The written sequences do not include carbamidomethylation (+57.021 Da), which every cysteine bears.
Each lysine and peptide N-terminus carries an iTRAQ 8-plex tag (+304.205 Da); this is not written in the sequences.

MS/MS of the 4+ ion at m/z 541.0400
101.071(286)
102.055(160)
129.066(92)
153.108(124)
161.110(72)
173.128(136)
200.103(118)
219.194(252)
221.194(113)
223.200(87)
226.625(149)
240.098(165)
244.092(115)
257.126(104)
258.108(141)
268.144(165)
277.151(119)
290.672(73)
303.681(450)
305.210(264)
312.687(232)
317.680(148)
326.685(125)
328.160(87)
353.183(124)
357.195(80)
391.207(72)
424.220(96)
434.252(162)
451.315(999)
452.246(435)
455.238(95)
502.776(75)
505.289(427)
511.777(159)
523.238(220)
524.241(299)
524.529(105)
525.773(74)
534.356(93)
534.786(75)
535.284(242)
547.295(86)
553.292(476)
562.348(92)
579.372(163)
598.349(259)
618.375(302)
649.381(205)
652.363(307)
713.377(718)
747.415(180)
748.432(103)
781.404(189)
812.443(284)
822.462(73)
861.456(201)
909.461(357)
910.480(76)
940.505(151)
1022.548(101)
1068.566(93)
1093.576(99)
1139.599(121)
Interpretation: M[+15.9949]TVEQLAQQVDM[+15.9949]K
Probability correct: 99%
PTMs: oxidation on M1 and oxidation on M12
Chemical formula: C77[13C]14H157N23[15N]2O30S2
Theoretical neutral mass: 2160.1380 Da
Precursor mass error: -3.3 ppm
Matched intensity: 54%
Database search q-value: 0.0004
Source protein: Phosphoglycerate kinase (PTTT1_LOCUS19854, A0A8J9SKR0)
Assignments: y1 at 451.315 | y2 at 598.349 | y3 at 713.377 | y3(2+) at 357.195 | y4 at 812.443 | y5 at 940.505 | y6 at 1068.566 | y6(2+) at 534.786 | y7 at 1139.599 | b1 at 452.246 | b2 at 553.292 | b3 at 652.363 | b4 at 781.404 | b5 at 909.461 | b6 at 1022.548 | b7 at 1093.576 | y2-CH4SO at 534.356 | y3-CH4SO at 649.381 | y6-H2O(2+) at 525.773 | b2-H2O at 535.284 | int AQ at 200.103 | int EQ-H2O at 240.098 | int EQ at 258.108 | int AQQ at 328.160 | imm(Q) at 101.071 | imm(E) at 102.055 | cleaved tag at 305.210

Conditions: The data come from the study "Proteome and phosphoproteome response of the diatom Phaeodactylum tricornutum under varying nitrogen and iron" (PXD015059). Sample organism: Phaeodactylum tricornutum. Recorded for this sample: material: cells. The proteins underwent trypsin digestion. The mass spectrometer was LTQ Orbitrap Velos.